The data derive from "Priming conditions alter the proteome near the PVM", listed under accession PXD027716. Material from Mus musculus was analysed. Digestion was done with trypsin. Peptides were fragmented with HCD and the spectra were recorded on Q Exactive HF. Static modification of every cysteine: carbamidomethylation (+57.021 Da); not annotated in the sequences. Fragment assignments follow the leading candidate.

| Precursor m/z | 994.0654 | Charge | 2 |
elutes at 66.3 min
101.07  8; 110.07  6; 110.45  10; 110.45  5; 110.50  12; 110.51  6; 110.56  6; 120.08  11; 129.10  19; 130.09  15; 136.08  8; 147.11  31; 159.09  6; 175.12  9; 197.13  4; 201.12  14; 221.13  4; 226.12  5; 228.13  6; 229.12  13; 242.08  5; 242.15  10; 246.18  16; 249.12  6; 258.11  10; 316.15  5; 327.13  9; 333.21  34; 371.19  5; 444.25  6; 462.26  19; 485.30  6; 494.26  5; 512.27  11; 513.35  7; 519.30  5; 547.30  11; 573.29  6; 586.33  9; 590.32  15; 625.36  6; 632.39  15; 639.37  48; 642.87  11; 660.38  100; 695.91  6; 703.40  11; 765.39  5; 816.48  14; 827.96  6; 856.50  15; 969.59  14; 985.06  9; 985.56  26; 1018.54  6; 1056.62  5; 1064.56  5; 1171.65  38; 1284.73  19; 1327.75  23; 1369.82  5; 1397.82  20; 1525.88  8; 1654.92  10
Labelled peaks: immonium Q = 101.07; y1-H2O = 129.10; y1-NH3 = 130.09; immonium Y = 136.08; y1 = 147.11; internal PV = 197.13; internal LS = 201.12; internal NI = 228.13; internal DI = 229.12; internal LQ = 242.15; y2 = 246.18; internal QE = 258.11; internal LSD = 316.15; y3 = 333.21; internal LQE = 371.19; y4-H2O = 444.25; y4 = 462.26; b8²⁺ = 485.30; internal PVLSD = 512.27; a4 = 519.30; b4 = 547.30; y5-NH3 = 573.29; b10²⁺ = 586.33; y5 = 590.32; internal PVLSDI = 625.36; a5 = 632.39; b11²⁺ = 642.87; b5 = 660.38; y6 = 703.40; y7 = 816.48; b14²⁺ = 827.96; b7 = 856.50; b8 = 969.59; prec-H2O²⁺ = 985.06; prec-NH3²⁺ = 985.56; y9 = 1018.54; b9 = 1056.62; b10 = 1171.65; b11 = 1284.73; y12 = 1327.75; a12 = 1369.82; b12 = 1397.82; b13 = 1525.88; b14 = 1654.92
Interpretation: RYNIIPVLSDILQESVK, probability 99%
PTMs: none
Matched intensity: 79%
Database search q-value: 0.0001
Taxon: Mus musculus
Order not shown by the fragments: R1-I4, P6-V7